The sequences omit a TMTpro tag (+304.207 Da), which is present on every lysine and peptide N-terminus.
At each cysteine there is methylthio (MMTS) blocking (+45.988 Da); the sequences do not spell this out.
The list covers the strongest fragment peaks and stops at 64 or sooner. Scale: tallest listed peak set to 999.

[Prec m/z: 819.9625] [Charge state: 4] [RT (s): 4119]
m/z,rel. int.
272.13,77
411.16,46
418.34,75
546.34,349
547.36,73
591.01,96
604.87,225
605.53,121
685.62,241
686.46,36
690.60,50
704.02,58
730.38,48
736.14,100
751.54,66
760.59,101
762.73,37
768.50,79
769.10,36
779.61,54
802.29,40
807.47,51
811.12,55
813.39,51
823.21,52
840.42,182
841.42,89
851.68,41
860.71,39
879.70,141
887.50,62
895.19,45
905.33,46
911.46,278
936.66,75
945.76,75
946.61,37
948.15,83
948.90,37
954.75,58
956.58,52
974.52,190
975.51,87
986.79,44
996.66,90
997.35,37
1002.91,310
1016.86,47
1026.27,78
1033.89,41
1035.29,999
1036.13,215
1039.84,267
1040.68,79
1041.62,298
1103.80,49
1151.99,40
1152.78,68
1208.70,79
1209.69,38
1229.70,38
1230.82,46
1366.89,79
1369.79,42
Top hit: LQPPFSPHPTLLSSTPKPPGTSEPR
ID confidence: 0.99
Other contenders: none
Modified residues: only the fixed ones
Formula: C137[13C]14H240N34[15N]4O42
Calculated mass: 3275.8163 Da
Precursor error: +1.4 ppm
Share of listed intensity explained: 60%
Source protein: Ubiquitin carboxyl-terminal hydrolase 36 (USP36, Q9P275)
Position in protein: 751-775
Neutral mass: 3275.821 Da
Peak labels: 272.13 is y_2, 418.34 is b_1, 546.34 is b_2, 547.36 is b_2 isotope, 604.87 is b_8 2+, 685.62 is y_10 2+, 704.02 is b_10 2+, 736.14 is y_11 2+ or y_18 3+, 760.59 is b_11 2+, 779.61 is y_12 2+, 840.42 is y_8, 841.42 is y_8 isotope, 860.71 is b_13 2+, 879.70 is y_14 2+, 887.50 is b_5, 911.46 is y_23 3+, 954.75 is b_15 2+, 956.58 is b_6-H2O, 974.52 is b_6, 975.51 is b_6 isotope, 986.79 is y_16 2+, 1002.91 is b_16 2+ or b_23 3+, 1035.29 is y_17 2+, 1103.80 is y_18 2+, 1208.70 is b_8, 1209.69 is b_8 isotope, 1369.79 is y_10

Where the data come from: Sample species: Homo sapiens. Conditions of this sample: strain: neuroblastoma cell line expressing inducible ALK-BirA*; material: cells; extract: streptavidin pull-down of biotinylated proteins. Cleavage enzyme: trypsin. The peptide ions were fragmented by CID; the mass spectrometer was Orbitrap Fusion Lumos. Low-resolution MS/MS; allow 0.5 m/z on fragment masses.